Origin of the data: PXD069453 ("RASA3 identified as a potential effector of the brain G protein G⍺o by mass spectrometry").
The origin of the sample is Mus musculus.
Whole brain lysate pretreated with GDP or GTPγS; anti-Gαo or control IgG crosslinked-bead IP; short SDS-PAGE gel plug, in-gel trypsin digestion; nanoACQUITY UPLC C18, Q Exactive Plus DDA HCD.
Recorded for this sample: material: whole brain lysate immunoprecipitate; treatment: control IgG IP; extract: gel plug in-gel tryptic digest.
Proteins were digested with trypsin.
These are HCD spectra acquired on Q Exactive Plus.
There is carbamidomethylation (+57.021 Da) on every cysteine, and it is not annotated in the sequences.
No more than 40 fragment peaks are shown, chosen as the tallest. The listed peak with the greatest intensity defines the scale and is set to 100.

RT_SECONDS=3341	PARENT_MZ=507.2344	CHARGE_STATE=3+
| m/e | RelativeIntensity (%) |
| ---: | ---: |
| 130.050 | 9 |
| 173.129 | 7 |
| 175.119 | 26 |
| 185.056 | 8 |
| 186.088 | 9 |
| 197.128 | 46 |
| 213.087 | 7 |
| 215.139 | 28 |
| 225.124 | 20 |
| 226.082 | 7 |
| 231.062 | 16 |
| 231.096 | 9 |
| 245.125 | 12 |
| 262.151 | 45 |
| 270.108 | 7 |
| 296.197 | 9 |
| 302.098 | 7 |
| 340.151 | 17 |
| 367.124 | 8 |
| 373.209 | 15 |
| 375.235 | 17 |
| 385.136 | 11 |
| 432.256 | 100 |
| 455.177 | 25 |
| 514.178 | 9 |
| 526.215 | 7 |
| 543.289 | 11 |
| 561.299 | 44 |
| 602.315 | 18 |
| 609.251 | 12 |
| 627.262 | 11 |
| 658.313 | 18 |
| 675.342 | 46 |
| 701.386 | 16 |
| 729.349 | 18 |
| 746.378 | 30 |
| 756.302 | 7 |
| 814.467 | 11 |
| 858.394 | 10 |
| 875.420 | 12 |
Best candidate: ELDDATEANEGLSR, near certain, 99%
Mods: none
Share of listed intensity explained: 74%
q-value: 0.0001
Protein match: Myosin-10 (Myh10, Q61879)
Taxon: Mus musculus
Measured neutral mass: 1518.681 Da
Stretches of unproven order: E1-T6
Identified fragments: y1 (175.119) | AN internal (186.088) | TE-H2O internal (213.087) | a2 (215.139) | b2-H2O (225.124) | DD internal (231.062) | TE internal (231.096) | y2-NH3 (245.125) | y2 (262.151) | DDA internal (302.098) | b3-H2O (340.151) | y3 (375.235) | y4 (432.256) | b4-H2O (455.177) | b5-H2O (526.215) | y5-H2O (543.289) | y5 (561.299) | b6-H2O (627.262) | y6-NH3 (658.313) | y6 (675.342) | y7-NH3 (729.349) | y7 (746.378) | b7-H2O (756.302) | y8-NH3 (858.394) | y8 (875.420)